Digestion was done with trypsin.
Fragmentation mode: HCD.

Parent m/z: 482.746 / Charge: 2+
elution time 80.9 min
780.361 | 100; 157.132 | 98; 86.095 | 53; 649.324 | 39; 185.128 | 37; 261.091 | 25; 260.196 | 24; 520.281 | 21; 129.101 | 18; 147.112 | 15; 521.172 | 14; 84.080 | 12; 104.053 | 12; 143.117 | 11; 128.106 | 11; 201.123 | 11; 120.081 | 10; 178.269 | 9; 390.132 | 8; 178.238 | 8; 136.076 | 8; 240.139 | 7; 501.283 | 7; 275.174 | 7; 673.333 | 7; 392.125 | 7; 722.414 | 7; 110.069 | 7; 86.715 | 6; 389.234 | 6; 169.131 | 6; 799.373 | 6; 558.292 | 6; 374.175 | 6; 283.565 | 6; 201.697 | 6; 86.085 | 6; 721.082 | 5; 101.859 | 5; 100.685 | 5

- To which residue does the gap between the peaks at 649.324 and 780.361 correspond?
  The peaks are 131.037 apart, matching methionine (M) with residue mass 131.040.

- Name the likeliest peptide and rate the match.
  ALMEMELK
Conf.: 99%

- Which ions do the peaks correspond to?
  84.080 -> imm(K-17), 86.095 -> imm(L/I), 104.053 -> imm(M), 129.101 -> y1-18, 147.112 -> y1, 157.132 -> a2, 185.128 -> b2, 260.196 -> y2, 261.091 -> internal ME, 374.175 -> internal LME, 389.234 -> y3, 390.132 -> internal EME, 520.281 -> y4, 521.172 -> internal MEME, 649.324 -> y5, 780.361 -> y6